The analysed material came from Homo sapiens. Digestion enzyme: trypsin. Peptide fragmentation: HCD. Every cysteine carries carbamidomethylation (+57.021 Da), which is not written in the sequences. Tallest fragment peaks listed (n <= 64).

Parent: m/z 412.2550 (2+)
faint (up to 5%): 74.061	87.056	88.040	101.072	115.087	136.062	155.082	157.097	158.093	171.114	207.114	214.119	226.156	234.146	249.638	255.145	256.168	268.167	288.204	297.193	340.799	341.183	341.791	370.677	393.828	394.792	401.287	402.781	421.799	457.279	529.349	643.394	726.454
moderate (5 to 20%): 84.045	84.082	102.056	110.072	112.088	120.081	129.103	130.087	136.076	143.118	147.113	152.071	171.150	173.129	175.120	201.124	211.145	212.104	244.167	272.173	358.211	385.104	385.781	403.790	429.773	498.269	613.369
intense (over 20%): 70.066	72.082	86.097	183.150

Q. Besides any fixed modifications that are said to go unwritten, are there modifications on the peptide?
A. Negative.

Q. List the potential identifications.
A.
  PIGVVNPK (prob. 0.99)

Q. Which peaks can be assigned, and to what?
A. y1+ (147.11); y2+ (244.17); y3+ (358.21); y4+ (457.28); y6+ (613.37); y7+ (726.45); b2+ (211.15); b3+ (268.17); y1-H2O+ (129.10); y1-NH3+ (130.09); y2-H2O+ (226.16); y3-NH3+ (341.18); a2+ (183.15); int. IG-CO (143.12); int. GV (157.10); int. IG (171.11); int. NP (212.10); int. VN (214.12); int. GVV (256.17); imm P (70.07); imm V (72.08); imm K-NH3 (84.08); imm L/I (86.10); imm N (87.06)